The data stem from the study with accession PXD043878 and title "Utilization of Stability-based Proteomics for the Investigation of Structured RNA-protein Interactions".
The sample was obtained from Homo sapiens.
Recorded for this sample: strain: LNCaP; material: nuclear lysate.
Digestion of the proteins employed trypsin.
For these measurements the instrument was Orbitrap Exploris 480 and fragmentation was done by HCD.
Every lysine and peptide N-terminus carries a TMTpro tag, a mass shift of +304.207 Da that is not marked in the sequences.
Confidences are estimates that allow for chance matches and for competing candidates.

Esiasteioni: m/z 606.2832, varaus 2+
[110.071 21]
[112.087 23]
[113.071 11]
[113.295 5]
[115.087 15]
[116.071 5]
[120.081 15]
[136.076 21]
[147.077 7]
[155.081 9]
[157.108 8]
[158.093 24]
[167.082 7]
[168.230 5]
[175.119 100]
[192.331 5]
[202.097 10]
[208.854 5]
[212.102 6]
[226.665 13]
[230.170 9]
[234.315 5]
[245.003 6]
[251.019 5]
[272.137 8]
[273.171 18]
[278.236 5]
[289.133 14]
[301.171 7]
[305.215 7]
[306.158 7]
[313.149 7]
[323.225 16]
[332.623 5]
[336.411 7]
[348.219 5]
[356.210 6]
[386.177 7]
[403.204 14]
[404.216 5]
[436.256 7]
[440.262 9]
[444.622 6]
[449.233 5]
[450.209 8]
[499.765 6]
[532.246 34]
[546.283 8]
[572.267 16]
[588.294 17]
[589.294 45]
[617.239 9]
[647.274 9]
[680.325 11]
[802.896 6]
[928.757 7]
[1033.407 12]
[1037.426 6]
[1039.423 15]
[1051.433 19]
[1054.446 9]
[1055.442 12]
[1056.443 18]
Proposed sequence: MEDENNR 98%
Elemental formula: C41[13C]7H79N13[15N]2O19S | Theoretical neutral mass: 1210.5573 Da | Error: -4.5 ppm | Matched intensity: 33% | Cleavages seen: 5 of 6 | Species: Homo sapiens | Precursor neutral mass: 1210.552 Da
Explained peaks: 175.119 = y1 | 403.204 = y3 | 532.246 = y4 | 647.274 = y5 | 436.256 = b1 | 680.325 = b3 | 157.108 = y1-H2O | 158.093 = y1-NH3 | 272.137 = y2-NH3 | 386.177 = y3-NH3 | 112.087 = imm R-NH3 | 305.215 = tag ion